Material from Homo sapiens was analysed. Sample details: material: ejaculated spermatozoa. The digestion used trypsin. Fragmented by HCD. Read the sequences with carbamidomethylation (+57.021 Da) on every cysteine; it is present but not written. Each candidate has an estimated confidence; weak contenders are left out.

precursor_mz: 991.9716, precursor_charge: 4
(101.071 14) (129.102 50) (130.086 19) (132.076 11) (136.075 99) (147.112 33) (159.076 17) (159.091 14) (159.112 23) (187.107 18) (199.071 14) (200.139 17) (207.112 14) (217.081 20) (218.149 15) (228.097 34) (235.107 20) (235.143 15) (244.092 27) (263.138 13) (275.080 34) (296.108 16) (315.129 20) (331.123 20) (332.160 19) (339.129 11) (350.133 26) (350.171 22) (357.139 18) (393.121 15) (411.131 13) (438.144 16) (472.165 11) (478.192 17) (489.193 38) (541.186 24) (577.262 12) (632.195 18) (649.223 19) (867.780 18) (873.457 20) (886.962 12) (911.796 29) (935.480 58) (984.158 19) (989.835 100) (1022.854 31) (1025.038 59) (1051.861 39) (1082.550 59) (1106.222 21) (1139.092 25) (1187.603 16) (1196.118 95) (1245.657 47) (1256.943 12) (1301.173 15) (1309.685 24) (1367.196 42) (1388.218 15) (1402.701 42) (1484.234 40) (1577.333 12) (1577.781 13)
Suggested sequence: ASSENCYSVYADQVNIDYLMNRPQNLRLEMTAAK
Est. probability: 0.99
Alternative assignments: none
Mods: only the fixed ones; Elemental formula: C168H266N48O57S3; Monoisotopic mass: 3963.8554 Da; Precursor error: +0.5 ppm; Species: Homo sapiens; Order taken from the database: A1-S2, S3-N5, Y18-L19, M20-A32
Fragment matches: 147.112 [y1 +K]; 218.149 [y2 +A]; 886.962 [y15^2]; 1025.038 [y17^2 +YL]; 1082.550 [y18^2 +D]; 1139.092 [y19^2 +I]; 1196.118 [y20^2 +N]; 1245.657 [y21^2 +V]; 1309.685 [y22^2 +Q]; 873.457 [y22^3]; 1367.196 [y23^2 +D]; 911.796 [y23^3]; 1402.701 [y24^2 +A]; 935.480 [y24^3]; 1484.234 [y25^2 +Y]; 989.835 [y25^3]; 1022.854 [y26^3 +V]; 1051.861 [y27^3 +S]; 1106.222 [y28^3 +Y]; 159.076 [b2 +AS]; 489.193 [b5 +SEN]; 649.223 [b6 +C]; 129.102 [y1-H2O]; 130.086 [y1-NH3]; 200.139 [y2-H2O]; 187.107 [y4-NH3^2]; 1187.603 [y20-NH3^2]; 1301.173 [y22-NH3^2]; 228.097 [b3-H2O]; 357.139 [b4-H2O]; 472.165 [b5-NH3]; 632.195 [b6-NH3]; 199.071 [internal SE-H2O]; 207.112 [internal YA-CO]; 217.081 [internal SE]; 235.107 [internal YA]; 235.143 [internal VY-CO]; 244.092 [internal EN]; 263.138 [internal VY]; 275.080 [internal NC]; 315.129 [internal ADQ]; 331.123 [internal SEN]; 332.160 [internal YSV-H2O]; 350.133 [internal YAD]; 350.171 [internal YSV]; 393.121 [internal CYS-H2O]; 411.131 [internal CYS]; 438.144 [internal NCY]; 478.192 [internal YADQ]; 101.071 [imm Q]; 136.075 [imm Y]